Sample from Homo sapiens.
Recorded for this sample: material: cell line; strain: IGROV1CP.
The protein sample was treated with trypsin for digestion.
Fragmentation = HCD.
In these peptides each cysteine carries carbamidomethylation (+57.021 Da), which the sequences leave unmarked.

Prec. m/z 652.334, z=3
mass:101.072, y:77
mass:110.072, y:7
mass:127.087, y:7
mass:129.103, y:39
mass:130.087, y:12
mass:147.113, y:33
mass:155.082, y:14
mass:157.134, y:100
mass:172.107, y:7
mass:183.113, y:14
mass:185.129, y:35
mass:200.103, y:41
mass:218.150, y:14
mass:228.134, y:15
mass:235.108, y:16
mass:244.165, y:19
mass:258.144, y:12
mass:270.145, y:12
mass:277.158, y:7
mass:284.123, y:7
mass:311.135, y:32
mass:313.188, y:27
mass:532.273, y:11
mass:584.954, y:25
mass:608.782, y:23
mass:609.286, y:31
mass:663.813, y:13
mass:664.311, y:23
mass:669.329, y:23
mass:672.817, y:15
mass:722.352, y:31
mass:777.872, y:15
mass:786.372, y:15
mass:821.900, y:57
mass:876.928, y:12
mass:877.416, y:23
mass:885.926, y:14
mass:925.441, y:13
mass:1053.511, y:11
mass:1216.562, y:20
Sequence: ALQAQVQYQQQHEQQK
Probability correct: 99%
Close rivals: n/a
PTMs: none; Chemical formula: C83H131N27O28; Monoisotopic mass: 1953.9657 Da; Explained intensity: 82%; From protein: Spindle assembly abnormal protein 6 homolog (SASS6, Q6UVJ0); Precursor neutral mass: 1953.980 Da; Stretches of unproven order: A1-L2, E13-Q15
Peak identities: 101.072 [Q immonium] | 110.072 [H immonium] | 129.103 [y1-H2O] | 130.087 [y1-NH3] | 147.113 [y1] | 157.134 [a2] | 172.107 [internal QA-CO] | 185.129 [b2] | 200.103 [internal QA] | 228.134 [internal QV] | 258.144 [y2-NH3] | 313.188 [b3] | 532.273 [y4] | 608.782 [y9++] | 609.286 [y9++ iso1] | 663.813 [y10-H2O++] | 664.311 [y10-NH3++] | 669.329 [y5] | 672.817 [y10++] | 722.352 [y11++] | 777.872 [y12-NH3++] | 786.372 [y12++] | 821.900 [y13++] | 876.928 [y14-H2O++] | 877.416 [y14-NH3++] | 885.926 [y14++] | 925.441 [y7] | 1053.511 [y8] | 1216.562 [y9]